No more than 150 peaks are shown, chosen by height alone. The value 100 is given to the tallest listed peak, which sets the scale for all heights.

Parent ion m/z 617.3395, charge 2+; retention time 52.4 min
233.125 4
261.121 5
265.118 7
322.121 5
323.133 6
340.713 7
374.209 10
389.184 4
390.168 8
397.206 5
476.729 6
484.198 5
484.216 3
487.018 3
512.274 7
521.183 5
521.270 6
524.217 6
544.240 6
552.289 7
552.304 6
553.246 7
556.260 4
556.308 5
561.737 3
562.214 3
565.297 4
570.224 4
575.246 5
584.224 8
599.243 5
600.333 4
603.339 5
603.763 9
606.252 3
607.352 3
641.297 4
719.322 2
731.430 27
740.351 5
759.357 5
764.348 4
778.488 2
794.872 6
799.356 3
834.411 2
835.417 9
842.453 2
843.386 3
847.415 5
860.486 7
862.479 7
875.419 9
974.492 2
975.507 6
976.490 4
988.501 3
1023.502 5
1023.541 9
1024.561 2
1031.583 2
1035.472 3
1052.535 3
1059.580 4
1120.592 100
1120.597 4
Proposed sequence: LPYETDGVVIK (almost certain, 99%)
Mods: none
Chemical formula: C57H92N12O18
Intensity explained: 42%
Cleavages seen: 7 of 10
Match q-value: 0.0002
Protein's organism: Flavobacterium johnsoniae
Order not shown by the fragments: T5-D6, G7-V8, I10-K11
Peak annotations: b3+ 374.209; int PYE 390.168; y9++ 512.274; y10-NH3++ 552.289; b6+ 719.322; y7+ 731.430; y8+ 860.486; b8+ 875.419; b9+ 974.492; y9+ 1023.541; y10+ 1120.592

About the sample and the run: Sample organism: Flavobacterium johnsoniae. Recorded for this sample: medium: CYE medium. Digest: trypsin. Data acquired on timsTOF Pro.